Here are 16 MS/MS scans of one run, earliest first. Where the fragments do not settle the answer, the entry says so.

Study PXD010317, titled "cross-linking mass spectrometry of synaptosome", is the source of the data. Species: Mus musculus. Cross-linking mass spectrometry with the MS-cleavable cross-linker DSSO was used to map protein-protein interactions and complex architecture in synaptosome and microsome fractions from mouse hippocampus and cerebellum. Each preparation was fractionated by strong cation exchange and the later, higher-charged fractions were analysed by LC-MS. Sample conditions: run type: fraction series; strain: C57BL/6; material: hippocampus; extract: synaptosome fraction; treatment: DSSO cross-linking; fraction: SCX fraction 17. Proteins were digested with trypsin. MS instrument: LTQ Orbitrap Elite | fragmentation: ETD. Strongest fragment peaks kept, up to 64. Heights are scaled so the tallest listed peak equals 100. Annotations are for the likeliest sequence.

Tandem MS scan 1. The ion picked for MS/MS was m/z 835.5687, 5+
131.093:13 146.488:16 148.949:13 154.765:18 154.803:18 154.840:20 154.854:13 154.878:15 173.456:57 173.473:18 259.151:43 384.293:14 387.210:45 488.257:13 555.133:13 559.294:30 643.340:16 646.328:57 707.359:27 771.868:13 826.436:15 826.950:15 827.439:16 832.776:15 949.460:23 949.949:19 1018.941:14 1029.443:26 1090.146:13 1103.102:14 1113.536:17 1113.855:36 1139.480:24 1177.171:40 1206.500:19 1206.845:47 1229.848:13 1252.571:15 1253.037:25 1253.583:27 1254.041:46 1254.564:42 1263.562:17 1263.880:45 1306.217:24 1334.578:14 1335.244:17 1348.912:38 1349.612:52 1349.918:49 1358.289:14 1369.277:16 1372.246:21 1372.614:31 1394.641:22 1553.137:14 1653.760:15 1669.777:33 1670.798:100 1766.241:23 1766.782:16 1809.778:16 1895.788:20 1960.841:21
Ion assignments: 131.093 is z1+, 259.151 is z2+, 387.210 is z3+, 488.257 is z4+, 559.294 is z5+, 643.340 is z11++, 646.328 is z6+, 707.359 is z12++, 949.460 is z16++, 1113.855 is z31+++, 1139.480 is c23++, 1177.171 is c33+++, 1229.848 is c35+++, 1263.562 is c36+++, 1306.217 is c37+++, 1348.912 is c38+++
Best hit: SDDESPSTSSGSSDADQRDPAAPEPEEQEERKPSATQQK 90%
Observed mass: 4172.807 Da

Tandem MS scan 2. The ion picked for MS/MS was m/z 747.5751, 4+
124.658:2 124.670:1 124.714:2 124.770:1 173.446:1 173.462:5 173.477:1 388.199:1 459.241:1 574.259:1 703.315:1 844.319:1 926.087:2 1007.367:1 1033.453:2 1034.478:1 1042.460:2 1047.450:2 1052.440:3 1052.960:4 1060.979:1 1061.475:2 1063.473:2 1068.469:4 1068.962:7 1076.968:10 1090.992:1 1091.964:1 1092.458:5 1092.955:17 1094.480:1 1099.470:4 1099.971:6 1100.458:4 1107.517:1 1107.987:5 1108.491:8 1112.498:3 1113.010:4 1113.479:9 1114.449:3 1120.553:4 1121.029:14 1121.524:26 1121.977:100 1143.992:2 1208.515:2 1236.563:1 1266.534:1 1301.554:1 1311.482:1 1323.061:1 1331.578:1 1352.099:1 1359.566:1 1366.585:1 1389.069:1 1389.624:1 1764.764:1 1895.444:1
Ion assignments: 388.199 is z3+, 459.241 is c6+, 574.259 is c7+, 703.315 is c8+, 1099.971 is c21++
Best hit: RGGGGGDEEPGEYQHIQTESPESADEQK 60%
Observed mass: 2986.271 Da

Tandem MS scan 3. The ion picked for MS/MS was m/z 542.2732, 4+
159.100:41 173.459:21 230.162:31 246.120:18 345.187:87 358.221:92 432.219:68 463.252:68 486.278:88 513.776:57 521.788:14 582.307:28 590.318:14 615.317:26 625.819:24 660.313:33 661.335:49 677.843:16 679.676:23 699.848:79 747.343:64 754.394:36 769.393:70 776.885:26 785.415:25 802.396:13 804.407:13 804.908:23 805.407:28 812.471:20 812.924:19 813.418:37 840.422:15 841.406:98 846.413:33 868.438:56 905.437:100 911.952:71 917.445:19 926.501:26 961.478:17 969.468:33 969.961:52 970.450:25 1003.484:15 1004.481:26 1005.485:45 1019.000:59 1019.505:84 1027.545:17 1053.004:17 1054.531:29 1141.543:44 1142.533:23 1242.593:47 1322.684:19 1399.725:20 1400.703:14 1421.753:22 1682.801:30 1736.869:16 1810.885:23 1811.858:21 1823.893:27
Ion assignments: 230.162 is z2+, 246.120 is c2+, 345.187 is c3+, 358.221 is z3+, 432.219 is c4+, 463.252 is z8++, 486.278 is z4+, 513.776 is z9++, 582.307 is z10++, 615.317 is z5+, 625.819 is z11++, 660.313 is c6+, 661.335 is z12++, 679.676 is c19+++, 699.848 is c13++, 747.343 is c7+, 754.394 is z14++, 769.393 is z7+, 776.885 is c15++, 785.415 is y7+, 841.406 is c16++, 846.413 is c8+, 868.438 is z16++, 905.437 is c17++, 911.952 is z17++, 917.445 is c9+, 926.501 is z8+H+, 961.478 is z18++, 969.468 is c18++, 969.961 is c18++ 13C, 1004.481 is c10+, 1019.000 is c19++, 1019.505 is c19++ 13C, 1027.545 is z9+H+, 1141.543 is c11+, 1242.593 is c12+, 1322.684 is z12+H+, 1421.753 is z13+H+, 1736.869 is z16+H+
Best hit: NNVSMPSVASHTRGPEQQVK 99%
Observed mass: 2165.064 Da

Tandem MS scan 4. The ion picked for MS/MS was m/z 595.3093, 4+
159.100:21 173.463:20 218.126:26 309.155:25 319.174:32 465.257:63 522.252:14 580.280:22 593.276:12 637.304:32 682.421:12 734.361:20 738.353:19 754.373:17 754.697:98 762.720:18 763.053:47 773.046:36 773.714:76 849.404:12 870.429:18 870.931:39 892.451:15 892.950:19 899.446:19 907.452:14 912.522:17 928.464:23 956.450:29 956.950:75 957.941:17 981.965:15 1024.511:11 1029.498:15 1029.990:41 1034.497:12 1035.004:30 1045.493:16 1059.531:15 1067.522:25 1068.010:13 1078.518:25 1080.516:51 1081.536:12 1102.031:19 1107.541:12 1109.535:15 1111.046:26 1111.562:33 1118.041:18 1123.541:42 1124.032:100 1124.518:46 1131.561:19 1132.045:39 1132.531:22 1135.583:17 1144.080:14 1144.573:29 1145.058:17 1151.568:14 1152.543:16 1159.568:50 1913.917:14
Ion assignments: 159.100 is z1+, 682.421 is c6+, 734.361 is z13++, 849.404 is z15++, 907.452 is z8+, 912.522 is c8+, 1109.535 is y10+, 1111.046 is c20++
Best hit: KQPIPTETFQVADSHPEVAQR 60%
Observed mass: 2377.208 Da

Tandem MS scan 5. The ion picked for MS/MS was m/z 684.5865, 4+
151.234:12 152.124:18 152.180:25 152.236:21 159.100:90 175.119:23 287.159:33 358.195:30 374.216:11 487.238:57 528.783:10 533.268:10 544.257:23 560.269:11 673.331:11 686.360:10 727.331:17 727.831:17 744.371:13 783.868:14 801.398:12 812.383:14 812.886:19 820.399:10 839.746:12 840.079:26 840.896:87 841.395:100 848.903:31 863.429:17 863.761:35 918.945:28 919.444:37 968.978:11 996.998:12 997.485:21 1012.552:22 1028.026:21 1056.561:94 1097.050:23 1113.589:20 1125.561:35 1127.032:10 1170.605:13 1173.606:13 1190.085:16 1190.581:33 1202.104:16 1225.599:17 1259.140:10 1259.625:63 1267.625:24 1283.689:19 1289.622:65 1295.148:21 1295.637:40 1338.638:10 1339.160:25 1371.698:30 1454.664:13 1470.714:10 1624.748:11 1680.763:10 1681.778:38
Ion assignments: 159.100 is z1+, 175.119 is y1+, 287.159 is z2+, 358.195 is z3+, 374.216 is y3+, 487.238 is z4+, 528.783 is c11++, 533.268 is z11++, 544.257 is z5+, 673.331 is c7+, 727.331 is z15++, 727.831 is z15++ 13C, 744.371 is c8+, 783.868 is z16++, 801.398 is c9+, 812.383 is z17++, 812.886 is z17++ 13C, 839.746 is z27+++, 840.079 is z27+++ 13C, 840.896 is z18++, 841.395 is z18++ 13C, 863.429 is z28+++, 863.761 is z28+++ 13C, 918.945 is z19++, 919.444 is z19++ 13C, 996.998 is z21++, 1056.561 is c11+, 1097.050 is c24++, 1113.589 is c12+, 1125.561 is c25++, 1170.605 is c13+, 1190.085 is c26++, 1190.581 is c26++ 13C, 1225.599 is c27++, 1259.140 is z27++, 1283.689 is c14+, 1289.622 is c28++, 1454.664 is z15+H+, 1680.763 is z18+
Best hit: MADGAPLAGVRGGLSDGEGPPGGRGEAQR 99%
Observed mass: 2734.317 Da

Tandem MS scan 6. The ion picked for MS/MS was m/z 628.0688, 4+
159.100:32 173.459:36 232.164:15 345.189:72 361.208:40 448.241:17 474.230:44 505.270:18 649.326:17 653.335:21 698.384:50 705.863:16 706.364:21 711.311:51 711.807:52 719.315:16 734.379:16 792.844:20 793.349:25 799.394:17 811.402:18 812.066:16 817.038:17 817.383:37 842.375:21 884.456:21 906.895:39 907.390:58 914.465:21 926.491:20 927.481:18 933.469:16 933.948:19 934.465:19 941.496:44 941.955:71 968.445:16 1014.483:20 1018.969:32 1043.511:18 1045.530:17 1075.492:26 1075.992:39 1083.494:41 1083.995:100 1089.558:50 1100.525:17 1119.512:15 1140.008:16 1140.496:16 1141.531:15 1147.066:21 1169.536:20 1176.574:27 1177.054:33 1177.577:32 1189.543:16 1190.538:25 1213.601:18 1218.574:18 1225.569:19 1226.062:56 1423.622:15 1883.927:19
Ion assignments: 159.100 is z1+, 345.189 is c6++, 505.270 is c4+, 649.326 is z12++, 705.863 is z13++, 706.364 is z13++ 13C, 734.379 is z14++, 884.456 is c17++, 914.465 is c8+, 1014.483 is z9+, 1043.511 is c9+, 1100.525 is c10+, 1176.574 is c22++, 1213.601 is c11+
Best hit: TTERSPPQEGLVPSSALC[Carbamidomethyl]ISHSR 90%
Observed mass: 2508.246 Da

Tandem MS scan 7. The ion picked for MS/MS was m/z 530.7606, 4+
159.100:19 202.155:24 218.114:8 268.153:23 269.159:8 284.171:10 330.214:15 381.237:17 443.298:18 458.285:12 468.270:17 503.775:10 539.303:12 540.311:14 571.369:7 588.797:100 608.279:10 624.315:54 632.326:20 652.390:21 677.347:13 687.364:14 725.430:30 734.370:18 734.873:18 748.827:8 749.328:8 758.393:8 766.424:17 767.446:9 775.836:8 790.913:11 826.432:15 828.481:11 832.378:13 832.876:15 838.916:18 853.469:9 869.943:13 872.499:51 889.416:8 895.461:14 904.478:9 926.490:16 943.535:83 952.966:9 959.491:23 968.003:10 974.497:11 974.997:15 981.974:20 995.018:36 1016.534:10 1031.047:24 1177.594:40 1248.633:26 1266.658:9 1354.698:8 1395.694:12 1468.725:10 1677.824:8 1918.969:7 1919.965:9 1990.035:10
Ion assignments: 159.100 is z1+, 218.114 is c2+, 458.285 is z4+, 571.369 is z5+, 775.836 is c14++, 832.378 is c15++, 832.876 is c15++ 13C, 981.974 is c18++, 1016.534 is z9+
Best hit: AEDIEHHAGQVDC[Carbamidomethyl]ALSLVR 90%
Observed mass: 2119.013 Da

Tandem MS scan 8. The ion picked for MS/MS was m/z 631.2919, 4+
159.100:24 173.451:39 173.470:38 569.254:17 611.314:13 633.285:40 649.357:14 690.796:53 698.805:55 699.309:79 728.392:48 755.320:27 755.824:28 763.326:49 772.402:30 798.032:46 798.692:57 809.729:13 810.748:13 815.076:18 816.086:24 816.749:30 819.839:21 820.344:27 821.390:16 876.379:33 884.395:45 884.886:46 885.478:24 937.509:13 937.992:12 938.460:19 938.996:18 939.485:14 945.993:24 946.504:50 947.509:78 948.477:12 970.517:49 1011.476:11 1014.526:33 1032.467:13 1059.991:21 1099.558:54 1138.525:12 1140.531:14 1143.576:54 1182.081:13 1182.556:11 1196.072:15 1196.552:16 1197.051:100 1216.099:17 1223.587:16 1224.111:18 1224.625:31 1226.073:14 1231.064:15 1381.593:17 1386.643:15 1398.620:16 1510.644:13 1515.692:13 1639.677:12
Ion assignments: 569.254 is z9++, 633.285 is z10++, 649.357 is z5+H+, 690.796 is z11++, 755.320 is z12++, 755.824 is z12++ 13C, 772.402 is c6+, 798.032 is z19+++, 819.839 is z13++, 820.344 is z13++ 13C, 876.379 is z14++, 885.478 is c7+, 1014.526 is c8+, 1143.576 is c9+, 1196.552 is z19++, 1197.051 is c19++, 1381.593 is z11+H+, 1386.643 is c11+, 1510.644 is z12+H+, 1515.692 is c12+, 1639.677 is z13+H+
Best hit: NEIQNRLEEDQEDMNELM[Oxidation]KK 75% / NEIQNRLEEDQEDM[Oxidation]NELMKK 15%
These differ only in where the modification sits.
Observed mass: 2521.138 Da

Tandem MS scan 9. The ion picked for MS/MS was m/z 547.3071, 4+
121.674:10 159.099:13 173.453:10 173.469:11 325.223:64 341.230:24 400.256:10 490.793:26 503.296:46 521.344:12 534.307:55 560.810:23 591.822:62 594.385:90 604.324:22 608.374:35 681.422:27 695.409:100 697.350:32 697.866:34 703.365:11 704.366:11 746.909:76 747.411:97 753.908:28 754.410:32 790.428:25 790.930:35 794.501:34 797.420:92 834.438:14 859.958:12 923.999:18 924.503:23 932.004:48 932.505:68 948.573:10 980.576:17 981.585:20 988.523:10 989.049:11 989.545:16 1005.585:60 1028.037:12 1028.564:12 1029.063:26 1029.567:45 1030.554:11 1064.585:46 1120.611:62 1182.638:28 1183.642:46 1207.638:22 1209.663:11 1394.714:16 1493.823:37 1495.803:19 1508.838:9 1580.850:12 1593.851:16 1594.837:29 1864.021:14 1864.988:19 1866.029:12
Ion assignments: 325.223 is c3+, 341.230 is z3+, 490.793 is z8++, 503.296 is c10++, 521.344 is c5+, 534.307 is z9++, 560.810 is c11++, 591.822 is z10++, 594.385 is z5+, 604.324 is c12++, 608.374 is c6+, 681.422 is z6+, 695.409 is c7+, 746.909 is z13++, 747.411 is z13++ 13C, 753.908 is c14++, 754.410 is c14++ 13C, 790.428 is z14++, 790.930 is z14++ 13C, 794.501 is z7+, 797.420 is c15++, 923.999 is c17++, 924.503 is c17++ 13C, 932.004 is z17++, 932.505 is z17++ 13C, 980.576 is z8+, 981.585 is z8+H+, 1005.585 is c10+, 1029.063 is c19++, 1029.567 is c19++ 13C, 1120.611 is c11+, 1182.638 is z10+, 1183.642 is z10+H+, 1207.638 is c12+, 1493.823 is z13+H+, 1508.838 is y13+, 1580.850 is z14+H+, 1593.851 is c15+
Best hit: LPPVPSSRPGDSWLSRPIPK 99%
Observed mass: 2185.199 Da

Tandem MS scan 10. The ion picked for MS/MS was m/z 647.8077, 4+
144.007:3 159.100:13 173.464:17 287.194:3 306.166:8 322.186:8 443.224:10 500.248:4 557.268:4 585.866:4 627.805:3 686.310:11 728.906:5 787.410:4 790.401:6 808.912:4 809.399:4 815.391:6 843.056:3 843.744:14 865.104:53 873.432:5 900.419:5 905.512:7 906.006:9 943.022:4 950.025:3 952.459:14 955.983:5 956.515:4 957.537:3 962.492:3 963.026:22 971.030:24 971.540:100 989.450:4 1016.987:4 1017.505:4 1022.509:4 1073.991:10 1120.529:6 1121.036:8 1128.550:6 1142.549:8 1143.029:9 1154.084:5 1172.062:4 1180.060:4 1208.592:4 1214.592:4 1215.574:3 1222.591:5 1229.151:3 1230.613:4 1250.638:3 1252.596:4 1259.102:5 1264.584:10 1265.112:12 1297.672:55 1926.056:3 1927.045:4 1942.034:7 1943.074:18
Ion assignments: 159.100 is z1+, 306.166 is z2+, 322.186 is y2+, 443.224 is z3+, 500.248 is z4+, 557.268 is z5+, 686.310 is z6+, 790.401 is c7+, 808.912 is c14++, 873.432 is c15++, 900.419 is z16++, 952.459 is c17++, 1016.987 is c18++, 1017.505 is c9+, 1073.991 is c20++, 1142.549 is c21++
Best hit: ETSLQVDNLPQSMREASEGGHFR 90%
Observed mass: 2587.202 Da

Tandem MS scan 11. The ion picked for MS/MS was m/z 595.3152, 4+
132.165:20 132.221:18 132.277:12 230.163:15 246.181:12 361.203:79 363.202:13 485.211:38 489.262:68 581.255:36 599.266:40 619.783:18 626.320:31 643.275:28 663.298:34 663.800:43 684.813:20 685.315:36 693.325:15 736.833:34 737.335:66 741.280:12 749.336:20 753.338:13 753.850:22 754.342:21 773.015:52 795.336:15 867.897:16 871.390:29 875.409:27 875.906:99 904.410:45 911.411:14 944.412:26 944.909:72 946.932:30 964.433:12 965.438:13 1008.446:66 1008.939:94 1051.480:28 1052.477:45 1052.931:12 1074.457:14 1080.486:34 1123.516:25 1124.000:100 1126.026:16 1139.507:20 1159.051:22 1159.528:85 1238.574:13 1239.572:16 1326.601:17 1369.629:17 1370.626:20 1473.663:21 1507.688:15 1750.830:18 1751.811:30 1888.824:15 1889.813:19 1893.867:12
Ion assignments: 230.163 is z2+, 246.181 is y2+, 911.411 is z8+, 1008.446 is z9+
Best hit: FLEEEVRPLLKPYGNEM[Oxidation]AVK 60%
Observed mass: 2377.232 Da

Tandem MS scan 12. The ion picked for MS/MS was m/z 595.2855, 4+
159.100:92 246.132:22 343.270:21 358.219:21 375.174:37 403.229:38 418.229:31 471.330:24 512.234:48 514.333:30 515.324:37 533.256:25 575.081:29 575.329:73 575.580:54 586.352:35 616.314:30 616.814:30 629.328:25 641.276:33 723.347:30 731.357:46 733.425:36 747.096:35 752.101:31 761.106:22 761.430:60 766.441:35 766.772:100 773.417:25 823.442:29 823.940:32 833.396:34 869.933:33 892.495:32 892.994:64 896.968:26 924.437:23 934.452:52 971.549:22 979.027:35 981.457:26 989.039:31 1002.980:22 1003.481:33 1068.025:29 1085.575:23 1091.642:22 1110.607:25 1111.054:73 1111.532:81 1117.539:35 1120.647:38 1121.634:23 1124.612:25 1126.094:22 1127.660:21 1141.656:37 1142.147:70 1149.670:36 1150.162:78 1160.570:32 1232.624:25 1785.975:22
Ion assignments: 159.100 is z1+, 246.132 is z2+, 375.174 is z3+, 418.229 is c4+, 512.234 is z4+, 533.256 is c5+, 641.276 is z5+, 723.347 is z12++, 833.396 is c8+, 869.933 is c16++, 934.452 is c9+, 981.457 is z17++, 1002.980 is c18++, 1003.481 is c18++ 13C
Best hit: EGITDTAQTIYETAAREHESR 90%
Observed mass: 2377.113 Da

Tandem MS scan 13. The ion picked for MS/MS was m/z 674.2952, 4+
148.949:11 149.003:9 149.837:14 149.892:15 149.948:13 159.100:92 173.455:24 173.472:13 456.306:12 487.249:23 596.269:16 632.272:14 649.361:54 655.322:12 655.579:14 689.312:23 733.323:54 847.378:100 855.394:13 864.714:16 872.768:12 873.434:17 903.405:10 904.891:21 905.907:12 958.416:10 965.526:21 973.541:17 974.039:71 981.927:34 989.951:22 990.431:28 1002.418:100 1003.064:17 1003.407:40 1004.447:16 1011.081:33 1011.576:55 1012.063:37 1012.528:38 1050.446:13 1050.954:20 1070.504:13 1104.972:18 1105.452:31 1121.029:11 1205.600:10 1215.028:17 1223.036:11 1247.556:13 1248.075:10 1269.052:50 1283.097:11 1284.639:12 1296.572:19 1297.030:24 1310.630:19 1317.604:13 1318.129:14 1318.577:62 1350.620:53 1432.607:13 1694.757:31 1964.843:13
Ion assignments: 159.100 is z1+, 487.249 is z4+, 596.269 is c5+, 632.272 is z12++, 733.323 is c6+, 847.378 is z15++, 904.891 is z16++, 981.927 is z18++, 1002.418 is c9+, 1050.446 is z19++, 1050.954 is z19++ 13C, 1104.972 is c20++, 1269.052 is c23++, 1432.607 is c12+, 1694.757 is z15+H+
Best hit: SYQAEHGPDFPWSVGEDMSADGRR 90%
Observed mass: 2693.152 Da

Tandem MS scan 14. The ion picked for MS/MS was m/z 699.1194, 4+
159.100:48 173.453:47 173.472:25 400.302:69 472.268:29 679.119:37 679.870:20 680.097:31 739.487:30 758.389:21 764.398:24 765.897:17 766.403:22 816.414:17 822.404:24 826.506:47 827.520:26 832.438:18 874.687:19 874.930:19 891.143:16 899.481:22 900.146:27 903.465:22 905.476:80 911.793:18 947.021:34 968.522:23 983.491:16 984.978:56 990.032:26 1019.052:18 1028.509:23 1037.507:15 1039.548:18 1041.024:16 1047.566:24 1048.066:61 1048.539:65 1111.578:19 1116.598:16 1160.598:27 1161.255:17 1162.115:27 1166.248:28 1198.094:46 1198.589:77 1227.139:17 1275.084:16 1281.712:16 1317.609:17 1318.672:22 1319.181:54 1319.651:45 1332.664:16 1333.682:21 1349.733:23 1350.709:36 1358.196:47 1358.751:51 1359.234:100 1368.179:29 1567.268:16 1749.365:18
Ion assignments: 159.100 is z1+, 400.302 is c3+, 472.268 is z4+, 739.487 is c6+, 816.414 is z7+, 822.404 is z15++, 826.506 is c7+, 832.438 is y7+, 984.978 is z18++, 990.032 is c18++, 1028.509 is z19++, 1111.578 is c20++, 1162.115 is c21++, 1198.094 is z22++, 1198.589 is z22++ 13C, 1318.672 is c24++, 1319.181 is c24++ 13C, 1332.664 is z24++
Best hit: LLRLPESEPVEAASPERSGWTEALR 90%
Observed mass: 2792.448 Da

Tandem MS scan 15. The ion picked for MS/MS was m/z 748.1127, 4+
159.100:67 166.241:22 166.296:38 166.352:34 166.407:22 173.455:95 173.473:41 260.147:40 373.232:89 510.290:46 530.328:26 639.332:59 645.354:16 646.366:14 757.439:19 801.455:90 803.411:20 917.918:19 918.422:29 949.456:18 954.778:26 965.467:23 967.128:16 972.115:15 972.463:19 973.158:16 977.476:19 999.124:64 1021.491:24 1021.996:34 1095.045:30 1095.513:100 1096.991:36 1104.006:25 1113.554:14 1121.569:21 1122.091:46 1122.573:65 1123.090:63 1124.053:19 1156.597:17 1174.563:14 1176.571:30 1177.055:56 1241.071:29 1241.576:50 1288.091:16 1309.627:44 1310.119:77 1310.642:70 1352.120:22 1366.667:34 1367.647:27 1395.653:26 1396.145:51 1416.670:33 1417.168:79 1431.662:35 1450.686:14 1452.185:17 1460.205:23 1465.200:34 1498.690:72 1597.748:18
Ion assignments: 159.100 is z1+, 260.147 is z2+, 373.232 is z3+, 510.290 is z4+, 530.328 is c5+, 639.332 is z5+, 645.354 is c6+, 801.455 is c7+, 917.918 is z15++, 918.422 is z15++ 13C, 949.456 is z7+, 1021.491 is c19++, 1021.996 is c19++ 13C, 1095.045 is c20++, 1095.513 is z19++, 1156.597 is c11+, 1176.571 is c21++, 1241.071 is c22++, 1241.576 is c22++ 13C, 1309.627 is c23++, 1310.119 is c23++ 13C, 1416.670 is c25++, 1417.168 is c25++ 13C
Best hit: LASQLDRNPGSDDNNLNSIFYEHLTR 90%
Observed mass: 2988.422 Da

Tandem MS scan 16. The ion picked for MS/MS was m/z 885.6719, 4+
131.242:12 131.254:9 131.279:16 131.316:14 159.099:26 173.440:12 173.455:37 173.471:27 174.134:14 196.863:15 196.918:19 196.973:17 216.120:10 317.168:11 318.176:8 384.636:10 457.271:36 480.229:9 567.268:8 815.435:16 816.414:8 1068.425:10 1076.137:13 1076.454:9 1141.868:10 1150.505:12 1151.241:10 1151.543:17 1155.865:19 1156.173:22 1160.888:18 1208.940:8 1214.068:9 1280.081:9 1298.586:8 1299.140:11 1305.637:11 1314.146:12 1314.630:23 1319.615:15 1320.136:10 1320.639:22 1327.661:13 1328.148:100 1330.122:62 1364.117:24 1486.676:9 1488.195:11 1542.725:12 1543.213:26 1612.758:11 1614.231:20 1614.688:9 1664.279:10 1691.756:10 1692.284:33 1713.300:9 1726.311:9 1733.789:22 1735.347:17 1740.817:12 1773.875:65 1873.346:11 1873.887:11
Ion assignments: 159.099 is z1+, 174.134 is c1+, 216.120 is z2+, 317.168 is z3+, 318.176 is z3+H+, 457.271 is c3+, 480.229 is z4+, 567.268 is z5+, 815.435 is c6+, 1314.630 is c24++, 1542.725 is z29++, 1612.758 is c29++, 1691.756 is c31++
Best hit: RWPLMNDEGEDNSSTVSIVGRPVAVSC[Carbamidomethyl]SYTGR 90%
Observed mass: 3538.658 Da